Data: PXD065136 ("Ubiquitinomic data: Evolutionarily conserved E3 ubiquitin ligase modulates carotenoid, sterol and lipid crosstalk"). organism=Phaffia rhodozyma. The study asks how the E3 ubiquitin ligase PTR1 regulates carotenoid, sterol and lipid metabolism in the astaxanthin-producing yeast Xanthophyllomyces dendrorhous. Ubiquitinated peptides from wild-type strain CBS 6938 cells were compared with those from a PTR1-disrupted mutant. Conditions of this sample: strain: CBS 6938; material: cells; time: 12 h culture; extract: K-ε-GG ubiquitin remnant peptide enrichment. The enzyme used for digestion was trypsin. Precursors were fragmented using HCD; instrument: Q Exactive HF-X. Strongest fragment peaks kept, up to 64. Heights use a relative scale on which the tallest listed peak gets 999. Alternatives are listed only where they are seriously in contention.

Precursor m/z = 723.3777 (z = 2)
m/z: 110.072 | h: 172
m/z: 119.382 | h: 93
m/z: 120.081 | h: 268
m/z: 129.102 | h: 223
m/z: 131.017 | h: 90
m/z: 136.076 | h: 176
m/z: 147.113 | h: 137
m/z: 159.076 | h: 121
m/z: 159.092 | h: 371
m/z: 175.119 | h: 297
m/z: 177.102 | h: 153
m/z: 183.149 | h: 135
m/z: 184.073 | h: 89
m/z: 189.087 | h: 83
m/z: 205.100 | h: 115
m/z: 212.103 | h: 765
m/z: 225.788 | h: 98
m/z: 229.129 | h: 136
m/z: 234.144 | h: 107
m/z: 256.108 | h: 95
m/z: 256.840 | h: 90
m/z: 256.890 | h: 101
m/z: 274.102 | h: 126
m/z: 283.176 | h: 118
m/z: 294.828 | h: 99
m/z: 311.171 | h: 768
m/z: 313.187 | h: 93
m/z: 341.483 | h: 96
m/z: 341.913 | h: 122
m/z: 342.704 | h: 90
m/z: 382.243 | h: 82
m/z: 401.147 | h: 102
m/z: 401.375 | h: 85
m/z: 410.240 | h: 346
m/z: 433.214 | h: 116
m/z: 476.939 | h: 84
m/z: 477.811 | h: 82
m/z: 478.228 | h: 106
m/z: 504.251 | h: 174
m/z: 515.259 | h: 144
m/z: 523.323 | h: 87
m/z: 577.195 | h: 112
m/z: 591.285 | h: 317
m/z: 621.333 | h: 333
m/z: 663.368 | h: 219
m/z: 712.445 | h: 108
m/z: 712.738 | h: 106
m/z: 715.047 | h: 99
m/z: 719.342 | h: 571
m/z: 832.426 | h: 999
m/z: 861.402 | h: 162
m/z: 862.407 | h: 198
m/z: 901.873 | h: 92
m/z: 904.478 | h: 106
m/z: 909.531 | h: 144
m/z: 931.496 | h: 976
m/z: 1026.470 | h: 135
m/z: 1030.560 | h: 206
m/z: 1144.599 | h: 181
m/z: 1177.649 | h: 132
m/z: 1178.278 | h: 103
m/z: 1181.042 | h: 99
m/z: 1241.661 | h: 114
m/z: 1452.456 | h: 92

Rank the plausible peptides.
1. GFPNVVIQSASGNR: high

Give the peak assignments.
832.426: y_8
931.496: y_9
311.171: int. PNV
719.342: y_7
410.240: int. PNVV
621.333: y_12++
591.285: y_6
175.119: y_1
120.081: immonium F
1030.560: y_10
1144.599: y_11
504.251: y_5
177.102: a_2
515.259: b_5
433.214: y_4
205.100: b_2
1241.661: y_12
313.187: int. NVV
523.323: int. PNVVI